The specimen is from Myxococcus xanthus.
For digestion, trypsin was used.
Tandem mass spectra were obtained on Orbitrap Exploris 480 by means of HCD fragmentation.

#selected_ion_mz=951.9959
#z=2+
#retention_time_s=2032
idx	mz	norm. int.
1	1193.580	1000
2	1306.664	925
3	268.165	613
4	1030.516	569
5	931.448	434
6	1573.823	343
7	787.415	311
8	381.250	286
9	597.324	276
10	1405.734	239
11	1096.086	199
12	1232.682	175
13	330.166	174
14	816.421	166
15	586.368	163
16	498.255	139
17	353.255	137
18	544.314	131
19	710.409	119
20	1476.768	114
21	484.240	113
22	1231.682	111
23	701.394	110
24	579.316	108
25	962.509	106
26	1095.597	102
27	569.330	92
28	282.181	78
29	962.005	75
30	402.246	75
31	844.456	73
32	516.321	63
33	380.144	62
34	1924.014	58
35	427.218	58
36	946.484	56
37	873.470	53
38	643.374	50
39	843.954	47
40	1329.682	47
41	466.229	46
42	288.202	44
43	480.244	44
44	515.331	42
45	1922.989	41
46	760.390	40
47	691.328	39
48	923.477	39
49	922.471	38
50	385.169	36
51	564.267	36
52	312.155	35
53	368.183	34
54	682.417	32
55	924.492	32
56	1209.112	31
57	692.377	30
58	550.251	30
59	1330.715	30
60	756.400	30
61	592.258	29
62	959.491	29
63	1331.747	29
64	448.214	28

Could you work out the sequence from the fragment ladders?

Neutral precursor mass: 1901.977 Da, from m/z 951.9959 at charge 2+.

y series | from C-terminus | start H2O + H+ (19.018):
y2 288.202: +269.184 = a gap (could be L/I + R, in either order)
y3 402.246: +114.044 = N
y4 515.331: +113.085 = L/I
y5 586.368: +71.037 = A
y6 701.394: +115.026 = D
y7 816.421: +115.027 = D
y8 931.448: +115.027 = D
y9 1030.516: +99.068 = V
y10 1193.580: +163.064 = Y
y11 1306.664: +113.084 = L/I
y12 1405.734: +99.070 = V
y13 1476.768: +71.034 = A
y14 1573.823: +97.055 = P
Gap from the last y ion to MH+: 329.16 = a stretch that the mass alone does not identify

b series (read from the N-terminus; start 1.007, a proton):
b? 330.166: +329.159 = a stretch that the mass alone does not identify
b? 427.218: +97.052 = P
b? 498.255: +71.037 = A
b? 597.324: +99.069 = V
b? 710.409: +113.085 = L/I
b? 873.470: +163.061 = Y

These singly charged ions give only part of the sequence: [329.159]PAVLYVDDDALN[269.184]. Read L as L or I.

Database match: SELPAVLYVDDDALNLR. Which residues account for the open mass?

SEL weighs 329.159, for the gap of 329.159.
LR weighs 269.185, for the gap of 269.184.
The peptide's calculated mass is 1901.973 Da.

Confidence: firm
Fragment annotation:
  268.165 internal PAV
  282.181 internal LPA
  288.202 y2+
  312.155 b3-H2O+
  330.166 b3+
  381.250 internal LPAV
  402.246 y3+
  427.218 b4+
  466.229 y8++
  480.244 b5-H2O+
  498.255 b5+
  515.331 y4+
  544.314 internal PAVLY
  569.330 a6+
  579.316 b6-H2O+
  586.368 y5+
  597.324 b6+
  682.417 a7+
  701.394 y6+
  710.409 b7+
  787.415 y14++
  816.421 y7+
  843.954 y15++
  844.456 y15++ M+1
  873.470 b8+
  931.448 y8+
  1030.516 y9+
  1193.580 y10+
  1306.664 y11+
  1405.734 y12+
  1476.768 y13+
  1573.823 y14+